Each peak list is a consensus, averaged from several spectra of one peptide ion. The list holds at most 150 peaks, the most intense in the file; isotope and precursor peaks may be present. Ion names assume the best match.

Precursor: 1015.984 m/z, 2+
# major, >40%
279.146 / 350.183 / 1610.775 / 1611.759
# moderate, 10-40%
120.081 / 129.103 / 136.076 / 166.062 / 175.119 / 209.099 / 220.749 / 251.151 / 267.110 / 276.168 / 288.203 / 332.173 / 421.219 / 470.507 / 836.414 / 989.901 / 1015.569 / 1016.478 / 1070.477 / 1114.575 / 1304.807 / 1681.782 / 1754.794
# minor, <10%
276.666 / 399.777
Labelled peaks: y(1)+ +R 175.119 | y(2)+ +T 276.168 | y(10)+ 1070.477 | y(15)+ 1610.775 | y(16)+ +A 1681.782 | b(1)+ +(fo)-H 166.062 | b(2)+ +I 279.146 | b(3)+ +A 350.183 | b(4)+ +A 421.219 | b(3)-H2O+ 332.173 | a(2)+ 251.151 | imm. F 120.081 | y(15)+ iso1 1611.759
Candidate: (fo)-HIAAPNETVSTMGFEAATR
Chance of being right: 90%
Molecular formula: C86H135N25O30S; Calculated mass: 2029.9527 Da; Intensity explained: 65%; Bonds covered: 7 of 18; Residues the ladder does not order: P5-V9, S10-A17

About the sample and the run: The sample originates from Escherichia coli. Fragmented using HCD.